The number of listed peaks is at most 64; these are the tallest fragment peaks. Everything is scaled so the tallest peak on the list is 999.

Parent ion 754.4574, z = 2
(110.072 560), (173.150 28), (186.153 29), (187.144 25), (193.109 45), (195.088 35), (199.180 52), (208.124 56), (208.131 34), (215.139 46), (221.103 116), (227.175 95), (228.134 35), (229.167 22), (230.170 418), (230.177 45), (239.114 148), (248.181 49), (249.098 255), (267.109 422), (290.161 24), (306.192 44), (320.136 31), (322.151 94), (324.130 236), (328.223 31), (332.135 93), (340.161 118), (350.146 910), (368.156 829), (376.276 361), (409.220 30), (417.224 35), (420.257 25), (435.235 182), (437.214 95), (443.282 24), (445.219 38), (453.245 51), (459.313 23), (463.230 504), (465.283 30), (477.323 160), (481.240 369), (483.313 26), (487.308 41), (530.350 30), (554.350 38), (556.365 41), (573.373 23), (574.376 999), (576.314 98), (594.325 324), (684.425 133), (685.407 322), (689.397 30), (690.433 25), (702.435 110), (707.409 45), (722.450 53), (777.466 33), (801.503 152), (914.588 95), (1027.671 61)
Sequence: [+42.0106]-SHTILLVQPTK[+229.1629]
Estimated probability: 0.99
Also possible: nothing close
Modified residues: acetylation on the N-terminus and a TMT 6/10/11-plex tag on K11
Mass error: +2.0 ppm
Explained intensity: 82%
Backbone bonds with an ion: 9 of 10
Protein match: Enhancer of rudimentary homolog (ERH, P84090)
Residues: 2-12
Protein's organism: Homo sapiens
Neutral mass: 1506.900 Da
Explained peaks: 110.072 [imm. H], 187.144 [internal-TI-CO], 199.180 [internal-IL-CO], 215.139 [internal-TI], 227.175 [internal-IL], 228.134 [internal-VQ], 230.170 [whole tag], 239.114 [a2], 249.098 [b2-H2O], 267.109 [b2], 328.223 [internal-TIL], 340.161 [a3], 350.146 [b3-H2O], 368.156 [b3], 376.276 [y1], 453.245 [a4], 459.313 [y2-H2O], 463.230 [b4-H2O], 465.283 [internal-HTIL], 477.323 [y2], 481.240 [b4], 556.365 [y3-H2O], 574.376 [y3], 576.314 [b5-H2O], 594.325 [b5], 684.425 [y4-H2O], 685.407 [y4-NH3], 689.397 [b6-H2O], 702.435 [y4], 707.409 [b6], 801.503 [y5], 914.588 [y6], 1027.671 [y7]

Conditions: The sample comes from Homo sapiens. Proteins were proteolysed with trypsin. Recorded with HCD fragmentation (instrument: Q Exactive HF).